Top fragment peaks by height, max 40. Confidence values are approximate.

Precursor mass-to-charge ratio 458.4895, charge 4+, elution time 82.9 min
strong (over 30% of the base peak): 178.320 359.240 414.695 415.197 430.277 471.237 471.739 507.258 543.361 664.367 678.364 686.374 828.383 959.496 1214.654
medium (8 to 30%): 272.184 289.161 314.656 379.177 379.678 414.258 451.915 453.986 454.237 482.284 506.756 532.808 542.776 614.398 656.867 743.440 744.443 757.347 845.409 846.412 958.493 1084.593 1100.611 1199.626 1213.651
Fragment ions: 453.986 precursor-H2O⁴⁺, 454.237 precursor-NH3⁴⁺, 482.284 y8²⁺, 532.808 y9²⁺, 686.374 y6-NH3
Call: QHSADVETFISEAIKR
How sure: 60%
Alternative assignments: -
Observed mass: 1829.929 Da
Probably co-isolated: RDDLQEAIAALR, charge 3, m/z 457.58; its peaks: 359.240 y3, 430.277 y4, 543.361 y5, 614.398 y6, 743.440 y7, 757.347 b6, 828.383 b7

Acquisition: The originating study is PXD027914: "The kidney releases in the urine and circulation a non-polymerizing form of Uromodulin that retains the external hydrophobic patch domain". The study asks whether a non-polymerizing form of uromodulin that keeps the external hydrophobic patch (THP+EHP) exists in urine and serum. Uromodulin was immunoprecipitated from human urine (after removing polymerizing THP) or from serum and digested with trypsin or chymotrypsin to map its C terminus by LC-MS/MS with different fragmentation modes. Sample details: organism: Homo sapiens; method: Orbitrap Fusion Lumos, trypsin digest, EThcD. The protease here was trypsin. Fragmentation type: EThcD.